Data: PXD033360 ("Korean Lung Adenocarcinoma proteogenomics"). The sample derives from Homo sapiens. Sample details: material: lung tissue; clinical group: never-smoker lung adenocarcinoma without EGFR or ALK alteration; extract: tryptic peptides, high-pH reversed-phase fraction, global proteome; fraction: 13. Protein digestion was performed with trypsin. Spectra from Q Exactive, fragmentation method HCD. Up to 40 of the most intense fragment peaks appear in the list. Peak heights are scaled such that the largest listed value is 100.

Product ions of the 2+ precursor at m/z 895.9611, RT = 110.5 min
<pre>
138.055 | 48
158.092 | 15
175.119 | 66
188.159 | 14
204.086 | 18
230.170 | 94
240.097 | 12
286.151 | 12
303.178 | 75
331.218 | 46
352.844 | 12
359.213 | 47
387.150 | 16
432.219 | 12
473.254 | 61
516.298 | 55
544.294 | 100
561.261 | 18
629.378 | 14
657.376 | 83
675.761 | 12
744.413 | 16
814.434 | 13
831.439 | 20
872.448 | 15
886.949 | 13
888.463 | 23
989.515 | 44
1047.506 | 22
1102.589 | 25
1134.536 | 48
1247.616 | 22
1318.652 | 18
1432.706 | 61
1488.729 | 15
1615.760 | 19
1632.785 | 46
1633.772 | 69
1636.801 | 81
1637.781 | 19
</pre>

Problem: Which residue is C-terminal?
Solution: R, that is, arginine.

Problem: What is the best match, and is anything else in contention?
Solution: [TMT6plex]-ENALSSGTLQEEQR (secure, 99%)

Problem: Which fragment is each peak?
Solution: y1-NH3+ = 158.092, y1+ = 175.119, intact tag = 230.170, y2-NH3+ = 286.151, y2+ = 303.178, a1+ = 331.218, b1+ = 359.213, int(QEE) = 387.150, y3+ = 432.219, b2+ = 473.254, a3+ = 516.298, b3+ = 544.294, y4+ = 561.261, a4+ = 629.378, b4+ = 657.376, b5+ = 744.413, b6+ = 831.439, p-H2O++ = 886.949, b7+ = 888.463, b8+ = 989.515, y9+ = 1047.506, b9+ = 1102.589, y10+ = 1134.536, y11+ = 1247.616, y12+ = 1318.652, y13+ = 1432.706, b12+ = 1488.729

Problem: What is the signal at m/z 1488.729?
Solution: m/z 1488.729 is b12+: the first 12 residues (ENALSSGTLQEE), charge 1+.

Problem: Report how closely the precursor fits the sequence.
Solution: Error in ppm: +3.8 (calculated m/z 895.9577).

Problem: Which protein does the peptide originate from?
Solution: A-kinase anchor protein 13 (AKAP13, Q12802), residues 939 to 952.